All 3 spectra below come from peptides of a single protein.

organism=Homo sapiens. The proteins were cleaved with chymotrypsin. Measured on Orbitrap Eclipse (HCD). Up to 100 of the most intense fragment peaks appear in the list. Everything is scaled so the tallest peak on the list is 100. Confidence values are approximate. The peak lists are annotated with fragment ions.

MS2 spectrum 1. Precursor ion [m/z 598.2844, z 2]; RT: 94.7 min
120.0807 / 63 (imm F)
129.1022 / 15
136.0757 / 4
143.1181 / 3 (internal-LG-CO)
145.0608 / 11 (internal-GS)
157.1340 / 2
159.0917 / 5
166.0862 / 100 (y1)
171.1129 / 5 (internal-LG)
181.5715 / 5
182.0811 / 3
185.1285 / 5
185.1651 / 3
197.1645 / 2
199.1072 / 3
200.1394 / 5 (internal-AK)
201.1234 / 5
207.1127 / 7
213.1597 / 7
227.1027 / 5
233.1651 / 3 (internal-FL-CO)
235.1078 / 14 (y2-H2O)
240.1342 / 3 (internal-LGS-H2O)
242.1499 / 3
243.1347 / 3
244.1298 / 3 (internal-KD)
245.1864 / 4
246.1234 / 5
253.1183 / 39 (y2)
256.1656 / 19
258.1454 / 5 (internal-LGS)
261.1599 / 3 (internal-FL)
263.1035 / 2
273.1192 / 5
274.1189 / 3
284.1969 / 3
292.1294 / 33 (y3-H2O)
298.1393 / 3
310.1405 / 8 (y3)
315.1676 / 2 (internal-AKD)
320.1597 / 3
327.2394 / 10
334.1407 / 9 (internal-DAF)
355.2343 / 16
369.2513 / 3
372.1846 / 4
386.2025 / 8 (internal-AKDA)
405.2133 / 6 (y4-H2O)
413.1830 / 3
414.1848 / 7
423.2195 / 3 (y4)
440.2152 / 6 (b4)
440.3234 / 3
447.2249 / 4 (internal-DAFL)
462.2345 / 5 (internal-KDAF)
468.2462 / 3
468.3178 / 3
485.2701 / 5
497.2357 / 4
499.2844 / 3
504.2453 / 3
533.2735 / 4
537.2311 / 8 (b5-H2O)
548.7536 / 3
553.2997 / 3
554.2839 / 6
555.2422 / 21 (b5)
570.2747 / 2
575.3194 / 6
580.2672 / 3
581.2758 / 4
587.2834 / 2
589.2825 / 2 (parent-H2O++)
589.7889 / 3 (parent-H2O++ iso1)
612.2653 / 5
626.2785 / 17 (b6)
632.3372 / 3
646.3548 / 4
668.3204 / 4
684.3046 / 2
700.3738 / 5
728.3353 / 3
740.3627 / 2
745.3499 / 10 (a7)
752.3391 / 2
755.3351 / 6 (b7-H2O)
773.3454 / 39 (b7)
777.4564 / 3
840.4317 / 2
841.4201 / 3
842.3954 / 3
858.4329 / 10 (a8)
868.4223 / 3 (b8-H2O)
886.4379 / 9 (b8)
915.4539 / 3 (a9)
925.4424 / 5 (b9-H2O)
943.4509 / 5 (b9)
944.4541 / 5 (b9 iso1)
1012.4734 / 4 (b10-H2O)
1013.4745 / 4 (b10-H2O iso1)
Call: (-17.03)-QEAKDAFLGSF
P(correct): 99%

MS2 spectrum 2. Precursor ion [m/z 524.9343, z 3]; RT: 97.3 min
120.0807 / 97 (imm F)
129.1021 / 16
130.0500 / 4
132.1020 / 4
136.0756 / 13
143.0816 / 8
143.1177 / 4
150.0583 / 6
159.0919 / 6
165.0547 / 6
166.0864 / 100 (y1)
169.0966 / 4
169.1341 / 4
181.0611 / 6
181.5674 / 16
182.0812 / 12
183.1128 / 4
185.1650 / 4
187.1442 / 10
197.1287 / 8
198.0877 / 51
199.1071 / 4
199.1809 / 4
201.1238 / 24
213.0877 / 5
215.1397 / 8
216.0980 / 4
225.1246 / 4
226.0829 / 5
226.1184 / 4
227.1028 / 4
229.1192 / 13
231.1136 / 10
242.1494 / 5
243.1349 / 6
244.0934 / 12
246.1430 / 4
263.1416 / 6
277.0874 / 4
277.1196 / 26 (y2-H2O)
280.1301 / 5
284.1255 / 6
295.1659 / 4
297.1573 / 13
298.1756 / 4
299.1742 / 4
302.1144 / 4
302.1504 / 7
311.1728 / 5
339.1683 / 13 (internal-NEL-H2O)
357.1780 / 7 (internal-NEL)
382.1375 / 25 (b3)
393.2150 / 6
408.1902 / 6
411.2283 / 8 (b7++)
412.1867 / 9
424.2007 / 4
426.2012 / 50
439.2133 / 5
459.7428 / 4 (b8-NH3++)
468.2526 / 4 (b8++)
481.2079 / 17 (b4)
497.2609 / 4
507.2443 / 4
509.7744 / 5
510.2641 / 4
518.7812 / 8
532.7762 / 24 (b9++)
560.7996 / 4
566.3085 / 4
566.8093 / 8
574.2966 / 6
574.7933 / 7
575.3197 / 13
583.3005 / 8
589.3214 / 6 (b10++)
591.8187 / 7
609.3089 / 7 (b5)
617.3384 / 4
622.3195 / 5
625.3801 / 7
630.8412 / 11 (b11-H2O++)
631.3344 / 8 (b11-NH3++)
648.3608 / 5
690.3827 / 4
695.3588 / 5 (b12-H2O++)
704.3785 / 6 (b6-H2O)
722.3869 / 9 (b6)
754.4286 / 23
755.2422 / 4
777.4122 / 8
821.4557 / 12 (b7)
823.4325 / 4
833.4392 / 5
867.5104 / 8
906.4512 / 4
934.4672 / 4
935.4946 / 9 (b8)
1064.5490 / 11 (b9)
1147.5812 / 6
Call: DEHVKLVNELTEF
P(correct): 99%

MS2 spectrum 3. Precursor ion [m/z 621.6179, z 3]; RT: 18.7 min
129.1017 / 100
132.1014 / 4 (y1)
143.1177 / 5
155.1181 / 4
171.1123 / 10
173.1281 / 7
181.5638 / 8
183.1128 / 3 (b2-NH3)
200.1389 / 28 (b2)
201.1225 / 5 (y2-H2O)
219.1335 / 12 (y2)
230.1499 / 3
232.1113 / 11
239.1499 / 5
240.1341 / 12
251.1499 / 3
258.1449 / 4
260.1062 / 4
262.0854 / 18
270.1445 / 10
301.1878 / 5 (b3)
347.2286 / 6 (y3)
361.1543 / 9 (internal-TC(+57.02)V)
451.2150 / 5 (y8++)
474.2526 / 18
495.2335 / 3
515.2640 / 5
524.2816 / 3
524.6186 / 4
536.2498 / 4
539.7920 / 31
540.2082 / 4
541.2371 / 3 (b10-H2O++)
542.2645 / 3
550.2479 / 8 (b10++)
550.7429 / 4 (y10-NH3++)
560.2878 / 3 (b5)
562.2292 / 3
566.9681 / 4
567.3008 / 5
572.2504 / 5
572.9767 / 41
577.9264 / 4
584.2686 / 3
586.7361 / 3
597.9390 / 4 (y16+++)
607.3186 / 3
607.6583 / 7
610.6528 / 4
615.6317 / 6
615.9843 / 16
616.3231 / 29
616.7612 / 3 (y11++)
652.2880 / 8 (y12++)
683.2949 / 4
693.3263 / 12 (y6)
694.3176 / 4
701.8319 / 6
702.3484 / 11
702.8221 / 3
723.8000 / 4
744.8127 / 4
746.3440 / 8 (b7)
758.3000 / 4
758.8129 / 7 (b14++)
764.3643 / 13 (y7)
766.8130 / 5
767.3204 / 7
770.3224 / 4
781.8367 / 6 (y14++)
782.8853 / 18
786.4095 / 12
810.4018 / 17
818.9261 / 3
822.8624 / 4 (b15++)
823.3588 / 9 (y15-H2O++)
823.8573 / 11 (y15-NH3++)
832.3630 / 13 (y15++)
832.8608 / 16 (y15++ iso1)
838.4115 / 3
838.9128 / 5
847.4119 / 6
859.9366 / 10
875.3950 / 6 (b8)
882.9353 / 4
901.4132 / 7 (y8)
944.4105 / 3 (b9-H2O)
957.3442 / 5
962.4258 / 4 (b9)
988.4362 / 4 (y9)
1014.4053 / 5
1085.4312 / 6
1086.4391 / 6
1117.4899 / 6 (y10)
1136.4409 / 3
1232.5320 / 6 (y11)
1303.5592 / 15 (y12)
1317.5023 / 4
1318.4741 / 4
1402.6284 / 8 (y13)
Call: AKTC(+57.02)VADESHAGC(+57.02)EKSL
P(correct): 99%

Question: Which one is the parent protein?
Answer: Albumin (ALB, P02769, Bos taurus).

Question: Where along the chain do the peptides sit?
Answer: DEHVKLVNELTEF (61-73), AKTCVADESHAGCEKSL (74-90), QEAKDAFLGSF (343-353).

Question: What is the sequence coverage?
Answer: They cover 7% of the protein, 41 of its 607 residues.